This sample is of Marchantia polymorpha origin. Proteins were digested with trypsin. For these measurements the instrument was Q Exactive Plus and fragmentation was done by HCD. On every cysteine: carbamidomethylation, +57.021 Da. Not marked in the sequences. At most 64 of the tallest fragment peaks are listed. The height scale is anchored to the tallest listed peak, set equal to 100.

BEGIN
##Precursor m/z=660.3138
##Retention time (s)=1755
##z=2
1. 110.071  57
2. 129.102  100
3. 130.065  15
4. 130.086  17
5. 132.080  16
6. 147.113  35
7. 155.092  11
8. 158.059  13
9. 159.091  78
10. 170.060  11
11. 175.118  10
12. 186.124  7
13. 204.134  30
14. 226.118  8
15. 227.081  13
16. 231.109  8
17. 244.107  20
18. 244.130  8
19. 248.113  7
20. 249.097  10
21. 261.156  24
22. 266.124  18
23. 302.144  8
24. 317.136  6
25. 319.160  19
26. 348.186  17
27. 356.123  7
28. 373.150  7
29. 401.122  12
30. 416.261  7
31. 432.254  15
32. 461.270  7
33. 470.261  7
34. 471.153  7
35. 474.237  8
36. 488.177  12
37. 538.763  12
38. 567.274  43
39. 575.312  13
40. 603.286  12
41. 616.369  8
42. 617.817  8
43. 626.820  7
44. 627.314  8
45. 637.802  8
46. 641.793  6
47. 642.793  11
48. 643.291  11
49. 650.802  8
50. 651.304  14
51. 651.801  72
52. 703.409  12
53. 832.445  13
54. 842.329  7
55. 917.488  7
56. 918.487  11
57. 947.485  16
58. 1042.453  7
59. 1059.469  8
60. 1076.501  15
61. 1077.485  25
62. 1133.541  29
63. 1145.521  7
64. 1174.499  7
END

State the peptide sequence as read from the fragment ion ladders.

The precursor sits at m/z 660.3138 with charge 2+, so the neutral mass is 1318.613 Da.

Take water plus a proton (19.018) as the start and read the y series from the C-terminus:
y1 147.113: +128.095 = K
y2 261.156: +114.043 = N
y3 348.186: +87.030 = S
y4 461.270: +113.084 = L/I
y5 575.312: +114.042 = N
y6 703.409: +128.097 = K
y7 832.445: +129.036 = E
y8 947.485: +115.040 = D
y10 1133.541: +186.056 = a gap (could be A + D, or E + G, in either order)
What is left from the last y ion to MH+: 186.08 = W

From a start of one proton (1.007), the b ions read from the N-terminal end:
b2 244.107: +243.100 = a gap (could be D + Q, or E + N, or G + W, in either order)
b3 373.150: +129.043 = E
b4 488.177: +115.027 = D
b? 1059.469: +571.292 = a gap, not read here
MH+ minus water minus the last b ion: 242.14 = a gap (could be E + L/I, or K + N, in either order)

The complement of y 1133.541 lies 57.02 from b 244.107: G

The peptide matched here is WGEDEKNLSNK; its mass is calculated as 1318.615 Da. Caveat: nothing in these steps tells L from I.

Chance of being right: 99%
Peak identities:
mz,ion
147.113,y1
261.156,y2
348.186,y3
461.270,y4
575.312,y5
703.409,y6
832.445,y7
947.485,y8
474.237,y8²⁺
538.763,y9²⁺
1133.541,y10
567.274,y10²⁺
244.107,b2
373.150,b3
488.177,b4
1059.469,b9
129.102,y1-H2O
130.086,y1-NH3
244.130,y2-NH3
842.329,b7-NH3
1042.453,b9-NH3
651.304,p-H2O²⁺
651.801,p-NH3²⁺
159.091,immonium W